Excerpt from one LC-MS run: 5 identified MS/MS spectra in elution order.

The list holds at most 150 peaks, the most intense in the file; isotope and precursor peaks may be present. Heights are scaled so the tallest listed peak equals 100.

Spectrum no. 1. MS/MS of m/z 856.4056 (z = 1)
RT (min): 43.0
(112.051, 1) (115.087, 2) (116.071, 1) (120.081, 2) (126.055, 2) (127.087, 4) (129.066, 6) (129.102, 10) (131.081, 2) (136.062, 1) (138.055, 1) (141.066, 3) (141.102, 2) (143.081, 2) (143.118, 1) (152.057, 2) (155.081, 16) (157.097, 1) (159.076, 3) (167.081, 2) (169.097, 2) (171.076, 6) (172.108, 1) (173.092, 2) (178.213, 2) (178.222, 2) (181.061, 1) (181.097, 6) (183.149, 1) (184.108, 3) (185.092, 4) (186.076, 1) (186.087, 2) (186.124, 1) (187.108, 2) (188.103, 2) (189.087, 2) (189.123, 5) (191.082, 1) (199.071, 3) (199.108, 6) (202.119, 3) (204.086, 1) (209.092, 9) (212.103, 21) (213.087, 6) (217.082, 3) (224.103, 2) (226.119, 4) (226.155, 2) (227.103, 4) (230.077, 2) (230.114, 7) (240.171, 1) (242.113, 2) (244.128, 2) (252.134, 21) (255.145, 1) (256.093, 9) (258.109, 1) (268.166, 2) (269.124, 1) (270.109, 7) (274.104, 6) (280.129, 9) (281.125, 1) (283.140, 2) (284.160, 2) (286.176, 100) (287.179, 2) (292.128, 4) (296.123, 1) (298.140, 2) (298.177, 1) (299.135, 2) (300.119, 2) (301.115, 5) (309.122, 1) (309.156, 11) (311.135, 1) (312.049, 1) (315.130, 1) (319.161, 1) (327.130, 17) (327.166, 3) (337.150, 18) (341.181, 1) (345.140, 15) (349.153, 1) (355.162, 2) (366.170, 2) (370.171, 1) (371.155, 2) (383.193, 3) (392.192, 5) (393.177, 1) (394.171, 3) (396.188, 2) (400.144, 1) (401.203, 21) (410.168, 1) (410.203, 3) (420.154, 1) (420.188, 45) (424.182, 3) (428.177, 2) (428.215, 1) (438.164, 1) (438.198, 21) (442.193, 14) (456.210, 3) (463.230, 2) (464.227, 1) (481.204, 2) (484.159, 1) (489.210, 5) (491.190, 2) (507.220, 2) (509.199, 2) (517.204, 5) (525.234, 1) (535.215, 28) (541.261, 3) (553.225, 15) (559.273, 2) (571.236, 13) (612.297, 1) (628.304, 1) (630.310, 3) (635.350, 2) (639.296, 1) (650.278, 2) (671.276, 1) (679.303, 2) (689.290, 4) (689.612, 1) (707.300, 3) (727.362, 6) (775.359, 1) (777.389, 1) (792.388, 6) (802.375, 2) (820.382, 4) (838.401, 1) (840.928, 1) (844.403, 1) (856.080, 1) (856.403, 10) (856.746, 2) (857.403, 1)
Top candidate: EPAGTDPGL
Posterior probability: 99%
Peaks accounted for:
  189.123 y2
  199.108 a2
  212.103 AGT-H2O internal
  226.119 PAG internal
  227.103 b2
  230.114 AGT internal
  256.093 GTD-H2O internal
  268.166 y3-H2O
  270.109 DPG internal
  274.104 GTD internal
  286.176 y3
  287.179 y3 13C
  298.140 b3
  327.166 a4
  337.150 b4-H2O
  345.140 AGTD internal
  355.162 b4
  371.155 GTDP internal
  383.193 y4-H2O
  401.203 y4
  428.215 a5
  438.198 b5-H2O
  442.193 PAGTD internal
  456.210 b5
  541.261 y6-H2O
  553.225 b6-H2O
  559.273 y6
  571.236 b6
  612.297 y7-H2O
  630.310 y7
  650.278 b7-H2O
  707.300 b8-H2O
  727.362 y8
  838.401 precursor-H2O
  856.403 precursor
  857.403 precursor 13C

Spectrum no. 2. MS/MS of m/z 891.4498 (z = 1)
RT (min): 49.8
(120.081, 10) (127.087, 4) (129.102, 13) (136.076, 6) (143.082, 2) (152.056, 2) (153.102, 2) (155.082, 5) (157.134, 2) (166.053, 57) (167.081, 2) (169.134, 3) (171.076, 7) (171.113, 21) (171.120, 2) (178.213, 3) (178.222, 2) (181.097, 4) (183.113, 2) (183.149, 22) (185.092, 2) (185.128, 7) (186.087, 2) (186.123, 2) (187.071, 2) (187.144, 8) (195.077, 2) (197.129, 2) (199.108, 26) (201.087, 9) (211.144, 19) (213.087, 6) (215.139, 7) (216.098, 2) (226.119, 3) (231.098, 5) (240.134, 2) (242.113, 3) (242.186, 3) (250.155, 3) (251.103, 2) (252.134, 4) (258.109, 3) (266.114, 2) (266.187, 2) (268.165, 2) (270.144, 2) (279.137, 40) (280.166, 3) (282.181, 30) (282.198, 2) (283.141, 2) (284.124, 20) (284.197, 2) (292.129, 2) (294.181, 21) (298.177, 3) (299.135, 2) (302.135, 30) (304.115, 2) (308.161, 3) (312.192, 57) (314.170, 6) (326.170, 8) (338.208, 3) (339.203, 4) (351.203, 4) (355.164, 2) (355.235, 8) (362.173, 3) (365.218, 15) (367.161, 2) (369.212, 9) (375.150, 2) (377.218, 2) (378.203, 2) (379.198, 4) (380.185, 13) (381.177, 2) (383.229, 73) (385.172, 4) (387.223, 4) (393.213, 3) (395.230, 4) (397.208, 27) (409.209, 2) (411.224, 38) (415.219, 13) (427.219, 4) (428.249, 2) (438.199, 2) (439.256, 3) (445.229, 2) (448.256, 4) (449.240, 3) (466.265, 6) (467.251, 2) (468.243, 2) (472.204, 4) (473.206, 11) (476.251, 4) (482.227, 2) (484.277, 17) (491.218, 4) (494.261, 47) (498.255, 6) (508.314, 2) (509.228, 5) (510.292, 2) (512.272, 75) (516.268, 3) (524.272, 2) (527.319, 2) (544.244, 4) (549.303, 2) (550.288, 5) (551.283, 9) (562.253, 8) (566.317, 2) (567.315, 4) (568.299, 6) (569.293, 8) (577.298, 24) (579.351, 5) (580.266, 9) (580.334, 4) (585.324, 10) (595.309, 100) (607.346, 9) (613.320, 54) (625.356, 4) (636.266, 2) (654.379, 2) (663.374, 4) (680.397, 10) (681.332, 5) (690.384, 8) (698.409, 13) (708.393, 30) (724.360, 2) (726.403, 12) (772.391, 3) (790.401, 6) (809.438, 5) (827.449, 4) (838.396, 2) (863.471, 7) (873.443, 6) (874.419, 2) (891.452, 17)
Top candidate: TPIAETIM[Oxidation]
Posterior probability: 99%
Peaks accounted for:
  157.134 IA-CO internal
  166.053 y1
  171.113 a2
  183.149 PI-CO internal
  185.128 IA internal
  199.108 b2
  201.087 AE internal
  211.144 PI internal
  213.087 ET-H2O internal
  215.139 y2-CH4SO
  231.098 ET internal
  279.137 y2
  282.181 PIA internal
  284.124 AET-H2O internal
  284.197 a3
  302.135 AET internal
  312.192 b3
  314.170 IAE internal
  355.235 a4
  362.173 y3-H2O
  365.218 b4-H2O
  380.185 y3
  383.229 b4
  411.224 PIAE internal
  415.219 IAET internal
  445.229 y4-CH4SO
  484.277 a5
  491.218 y4-H2O
  494.261 b5-H2O
  509.228 y4
  512.272 b5
  516.268 y5-CH4SO
  562.253 y5-H2O
  580.266 y5
  585.324 a6
  595.309 b6-H2O
  613.320 b6
  625.356 PIAETI internal
  698.409 a7
  708.393 b7-H2O
  726.403 b7
  772.391 y7-H2O
  790.401 y7
  827.449 precursor-CH4SO
  873.443 precursor-H2O
  874.419 precursor-NH3
  891.452 precursor

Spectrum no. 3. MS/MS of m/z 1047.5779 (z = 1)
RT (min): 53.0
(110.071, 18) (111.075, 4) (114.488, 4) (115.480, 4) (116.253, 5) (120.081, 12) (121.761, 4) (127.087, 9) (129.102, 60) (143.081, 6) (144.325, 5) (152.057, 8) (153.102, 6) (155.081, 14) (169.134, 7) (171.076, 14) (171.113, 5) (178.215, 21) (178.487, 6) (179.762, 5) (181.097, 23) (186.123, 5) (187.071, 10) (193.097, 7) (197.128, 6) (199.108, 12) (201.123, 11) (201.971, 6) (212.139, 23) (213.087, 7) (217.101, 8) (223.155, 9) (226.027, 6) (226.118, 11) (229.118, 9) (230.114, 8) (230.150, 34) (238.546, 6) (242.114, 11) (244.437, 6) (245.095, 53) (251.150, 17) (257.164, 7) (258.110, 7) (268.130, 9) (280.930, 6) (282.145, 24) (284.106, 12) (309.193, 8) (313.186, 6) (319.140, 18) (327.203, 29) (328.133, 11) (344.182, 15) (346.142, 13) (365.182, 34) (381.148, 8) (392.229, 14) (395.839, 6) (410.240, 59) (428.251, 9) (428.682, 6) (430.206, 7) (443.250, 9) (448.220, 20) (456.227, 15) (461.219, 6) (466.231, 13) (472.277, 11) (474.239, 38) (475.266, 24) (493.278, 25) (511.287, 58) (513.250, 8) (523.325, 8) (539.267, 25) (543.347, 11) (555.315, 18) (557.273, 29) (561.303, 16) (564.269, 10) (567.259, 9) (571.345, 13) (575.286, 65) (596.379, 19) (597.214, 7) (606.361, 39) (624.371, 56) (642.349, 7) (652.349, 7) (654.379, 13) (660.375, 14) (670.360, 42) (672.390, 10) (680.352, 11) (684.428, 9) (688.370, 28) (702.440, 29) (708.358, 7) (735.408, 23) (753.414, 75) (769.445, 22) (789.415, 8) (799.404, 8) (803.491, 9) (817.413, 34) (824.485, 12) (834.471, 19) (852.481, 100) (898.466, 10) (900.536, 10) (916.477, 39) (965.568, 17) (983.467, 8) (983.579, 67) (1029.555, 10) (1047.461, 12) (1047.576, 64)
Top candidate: M[Oxidation]PTKTIEVL
Posterior probability: 99%
Peaks accounted for:
  181.097 b2-CH4SO
  217.101 a2
  245.095 b2
  282.145 b3-CH4SO
  309.193 PTK-H2O internal
  327.203 PTK internal
  344.182 TIE internal
  346.142 b3
  410.240 b4-CH4SO
  428.251 PTKT internal
  443.250 TIEV internal
  456.227 b4-H2O
  472.277 KTIE internal
  474.239 b4
  511.287 b5-CH4SO
  557.273 b5-H2O
  575.286 b5
  624.371 b6-CH4SO
  660.375 a6
  670.360 b6-H2O
  684.428 y6-H2O
  688.370 b6
  702.440 y6
  753.414 b7-CH4SO
  789.415 a7
  799.404 b7-H2O
  803.491 y7
  817.413 b7
  852.481 b8-CH4SO
  898.466 b8-H2O
  900.536 y8
  916.477 b8
  983.579 precursor-CH4SO
  1047.576 precursor

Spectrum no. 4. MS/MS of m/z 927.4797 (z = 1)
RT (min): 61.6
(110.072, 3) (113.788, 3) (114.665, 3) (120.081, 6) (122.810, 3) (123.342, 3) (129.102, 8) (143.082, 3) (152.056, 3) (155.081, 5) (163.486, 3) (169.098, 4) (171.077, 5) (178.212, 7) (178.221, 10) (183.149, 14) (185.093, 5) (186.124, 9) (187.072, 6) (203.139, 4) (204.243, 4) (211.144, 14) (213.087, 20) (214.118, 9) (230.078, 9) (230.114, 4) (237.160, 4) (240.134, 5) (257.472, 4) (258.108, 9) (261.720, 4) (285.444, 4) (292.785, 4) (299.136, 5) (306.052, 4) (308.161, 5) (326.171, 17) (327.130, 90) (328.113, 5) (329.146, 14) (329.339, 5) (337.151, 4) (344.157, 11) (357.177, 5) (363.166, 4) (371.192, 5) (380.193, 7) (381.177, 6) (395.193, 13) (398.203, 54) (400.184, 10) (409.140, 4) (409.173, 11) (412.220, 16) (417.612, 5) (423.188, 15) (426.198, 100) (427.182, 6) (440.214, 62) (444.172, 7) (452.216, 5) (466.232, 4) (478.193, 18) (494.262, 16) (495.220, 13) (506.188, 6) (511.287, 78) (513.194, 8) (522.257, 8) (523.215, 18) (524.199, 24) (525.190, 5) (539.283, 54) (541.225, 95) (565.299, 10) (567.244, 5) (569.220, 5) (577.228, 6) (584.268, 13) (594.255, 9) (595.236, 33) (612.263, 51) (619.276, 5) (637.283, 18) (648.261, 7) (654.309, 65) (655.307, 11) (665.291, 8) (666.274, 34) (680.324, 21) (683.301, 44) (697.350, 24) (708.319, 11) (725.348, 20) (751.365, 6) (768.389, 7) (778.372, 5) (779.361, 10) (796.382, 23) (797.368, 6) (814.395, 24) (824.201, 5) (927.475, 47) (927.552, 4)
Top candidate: IPDNVDAAL
Posterior probability: 99%
Peaks accounted for:
  183.149 a2
  203.139 y2
  211.144 b2
  258.108 DAA internal
  326.171 b3
  327.130 PDN internal
  329.146 DNV internal
  357.177 VDAA internal
  371.192 y4-H2O
  400.184 NVDA internal
  412.220 a4
  423.188 b4-NH3
  426.198 PDNV internal
  440.214 b4
  444.172 DNVD internal
  511.287 a5
  522.257 b5-NH3
  539.283 b5
  541.225 PDNVD internal
  612.263 PDNVDA internal
  637.283 b6-NH3
  654.309 b6
  655.307 b6 13C
  697.350 a7
  708.319 b7-NH3
  725.348 b7
  768.389 a8
  778.372 b8-H2O
  779.361 b8-NH3
  796.382 b8
  797.368 y8-NH3
  814.395 y8
  927.475 precursor

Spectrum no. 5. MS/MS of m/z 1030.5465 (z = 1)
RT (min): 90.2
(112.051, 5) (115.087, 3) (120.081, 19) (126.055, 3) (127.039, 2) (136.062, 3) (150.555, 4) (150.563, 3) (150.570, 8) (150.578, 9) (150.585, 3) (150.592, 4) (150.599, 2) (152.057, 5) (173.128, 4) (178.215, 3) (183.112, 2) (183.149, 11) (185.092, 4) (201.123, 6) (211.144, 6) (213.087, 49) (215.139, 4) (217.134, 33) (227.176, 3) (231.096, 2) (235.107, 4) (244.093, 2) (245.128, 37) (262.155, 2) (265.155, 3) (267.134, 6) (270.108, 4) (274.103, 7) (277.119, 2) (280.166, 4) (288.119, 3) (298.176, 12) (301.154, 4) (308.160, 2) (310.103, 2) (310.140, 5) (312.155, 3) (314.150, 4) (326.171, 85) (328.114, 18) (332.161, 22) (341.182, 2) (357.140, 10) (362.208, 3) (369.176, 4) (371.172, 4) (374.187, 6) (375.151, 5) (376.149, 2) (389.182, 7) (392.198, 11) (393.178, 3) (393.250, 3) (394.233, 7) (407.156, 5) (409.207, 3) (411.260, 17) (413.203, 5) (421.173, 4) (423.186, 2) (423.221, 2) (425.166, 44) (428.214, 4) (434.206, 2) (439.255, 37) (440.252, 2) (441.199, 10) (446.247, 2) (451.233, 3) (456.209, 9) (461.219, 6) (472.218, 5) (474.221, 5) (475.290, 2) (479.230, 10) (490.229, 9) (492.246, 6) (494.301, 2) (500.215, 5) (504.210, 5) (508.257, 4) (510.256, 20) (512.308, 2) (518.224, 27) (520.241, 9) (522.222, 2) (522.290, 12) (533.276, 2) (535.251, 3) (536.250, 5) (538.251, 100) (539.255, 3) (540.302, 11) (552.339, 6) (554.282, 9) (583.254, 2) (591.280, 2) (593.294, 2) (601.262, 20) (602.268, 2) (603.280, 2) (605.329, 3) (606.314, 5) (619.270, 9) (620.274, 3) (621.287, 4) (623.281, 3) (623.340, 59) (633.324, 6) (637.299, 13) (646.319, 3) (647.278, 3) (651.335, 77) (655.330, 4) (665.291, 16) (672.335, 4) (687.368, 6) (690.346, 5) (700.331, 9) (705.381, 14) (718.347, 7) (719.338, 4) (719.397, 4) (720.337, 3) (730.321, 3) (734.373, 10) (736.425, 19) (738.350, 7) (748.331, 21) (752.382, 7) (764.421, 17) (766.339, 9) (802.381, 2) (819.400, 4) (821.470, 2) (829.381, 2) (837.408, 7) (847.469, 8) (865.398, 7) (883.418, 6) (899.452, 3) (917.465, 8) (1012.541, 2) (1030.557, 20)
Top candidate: IPDPDILTF
Posterior probability: 99%
Peaks accounted for:
  120.081 Imm-F
  183.149 a2
  211.144 b2
  267.134 y2
  298.176 a3
  310.140 PDP internal
  326.171 b3
  328.114 DPD internal
  362.208 y3-H2O
  423.221 b4
  425.166 PDPD internal
  439.255 PDIL internal
  441.199 DPDI internal
  475.290 y4-H2O
  510.256 a5
  520.241 b5-H2O
  538.251 b5
  539.255 b5 13C
  540.302 PDILT internal
  623.340 a6
  633.324 b6-H2O
  651.335 b6
  687.368 y6-H2O
  705.381 y6
  736.425 a7
  764.421 b7
  899.452 y8-H2O
  917.465 y8
  1012.541 precursor-H2O
Probably co-isolated: FPFSGETVF [z=1] - b2 245.128, y2 265.155, b3 392.198, b4 479.230, b5 536.250, b6 665.291, b7 766.339, y8 883.418

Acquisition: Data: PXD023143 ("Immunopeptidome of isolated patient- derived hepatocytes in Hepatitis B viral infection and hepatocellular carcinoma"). Biological source: Homo sapiens. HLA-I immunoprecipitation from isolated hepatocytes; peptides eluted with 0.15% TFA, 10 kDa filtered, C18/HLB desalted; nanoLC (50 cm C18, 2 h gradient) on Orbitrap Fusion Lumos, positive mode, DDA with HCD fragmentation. Recorded for this sample: extract: HLA-I bound peptides (immunoprecipitation). Protease digestion: not performed. Precursors were fragmented using HCD; instrument: Orbitrap Fusion Lumos.